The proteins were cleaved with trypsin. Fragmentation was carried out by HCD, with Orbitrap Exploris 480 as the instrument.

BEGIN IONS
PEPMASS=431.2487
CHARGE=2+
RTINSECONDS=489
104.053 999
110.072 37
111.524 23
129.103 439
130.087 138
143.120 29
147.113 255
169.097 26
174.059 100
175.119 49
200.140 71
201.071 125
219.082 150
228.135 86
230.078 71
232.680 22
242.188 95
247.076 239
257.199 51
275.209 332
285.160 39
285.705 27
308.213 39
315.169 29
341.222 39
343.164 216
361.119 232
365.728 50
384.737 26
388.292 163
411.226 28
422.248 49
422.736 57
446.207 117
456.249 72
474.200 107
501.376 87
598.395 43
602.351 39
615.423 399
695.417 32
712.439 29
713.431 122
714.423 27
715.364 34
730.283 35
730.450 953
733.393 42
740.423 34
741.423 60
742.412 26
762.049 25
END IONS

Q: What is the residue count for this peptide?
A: Length: 7 residues.

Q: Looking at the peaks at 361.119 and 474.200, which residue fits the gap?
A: Subtraction gives 113.081, which matches the residue mass of leucine or isoleucine (L/I) (113.084).

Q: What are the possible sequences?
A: MDNLIKK
Chance of being right: 99%

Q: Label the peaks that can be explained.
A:
104.053 immonium M
129.103 y1-H2O
130.087 y1-NH3
147.113 y1
200.140 int(NL-CO)
219.082 a2
228.135 int(NL)
230.078 int(DN)
242.188 int(IK)
247.076 b2
257.199 y2-H2O
275.209 y2
308.213 y5++
341.222 int(NLI)
343.164 int(DNL)
361.119 b3
365.728 y6++
388.292 y3
422.248 precursor-H2O++
422.736 precursor-NH3++
446.207 a4
456.249 int(DNLI)
474.200 b4
501.376 y4
598.395 y5-NH3
615.423 y5
712.439 y6-H2O
713.431 y6-NH3
730.450 y6

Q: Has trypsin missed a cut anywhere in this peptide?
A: It contains 1, located after K6.

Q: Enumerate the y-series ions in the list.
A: y1, y2, y3, y4, y5 and y6.

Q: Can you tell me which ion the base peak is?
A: The identity of the m/z 104.053 peak is immonium M: the immonium ion of methionine.